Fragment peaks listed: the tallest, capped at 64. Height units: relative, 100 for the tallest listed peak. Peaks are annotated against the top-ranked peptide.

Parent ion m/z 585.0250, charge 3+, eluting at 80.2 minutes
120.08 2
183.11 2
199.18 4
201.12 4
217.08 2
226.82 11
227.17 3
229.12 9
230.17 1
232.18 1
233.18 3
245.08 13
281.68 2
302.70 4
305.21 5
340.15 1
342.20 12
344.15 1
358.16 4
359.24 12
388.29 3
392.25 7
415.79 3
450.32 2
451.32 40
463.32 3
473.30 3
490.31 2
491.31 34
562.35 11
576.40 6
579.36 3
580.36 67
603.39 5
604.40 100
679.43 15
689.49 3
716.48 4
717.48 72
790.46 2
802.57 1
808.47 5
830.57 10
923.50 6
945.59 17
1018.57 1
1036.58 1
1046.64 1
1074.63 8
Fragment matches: 199.18 internal IL-CO | 201.12 internal LD-CO | 217.08 internal DE-CO | 227.17 internal IL | 229.12 internal LD | 245.08 internal DE | 281.68 y_2-H2O^2+ | 305.21 tag ion | 340.15 internal LDE-H2O | 342.20 internal LLD | 344.15 internal DEV | 358.16 internal LDE | 392.25 b_1 | 451.32 y_1 | 463.32 a_2 | 473.30 b_2-H2O | 491.31 b_2 | 562.35 y_2-H2O | 576.40 a_3 | 580.36 y_2 | 604.40 b_3 | 679.43 y_3 | 689.49 a_4 | 717.48 b_4 | 790.46 y_4-H2O | 802.57 a_5 | 808.47 y_4 | 830.57 b_5 | 923.50 y_5 | 945.59 b_6 | 1018.57 y_6-H2O | 1036.58 y_6 | 1046.64 a_7 | 1074.63 b_7
Assignment: [+304.2071]-SVILLDEVEK[+304.2071]
Chance of being right: 99%
Other possibilities: none close
Formula: C67[13C]14H139N13[15N]4O24 | Intensity explained: 89% | Bond coverage: 9 of 9 | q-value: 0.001 | Precursor neutral mass: 1752.053 Da | Peptide ends: one end was not made by the enzyme | Residues the ladder does not order: none

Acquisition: Proteins were subjected to digestion with trypsin. Acquisition instrument: Orbitrap Fusion Lumos.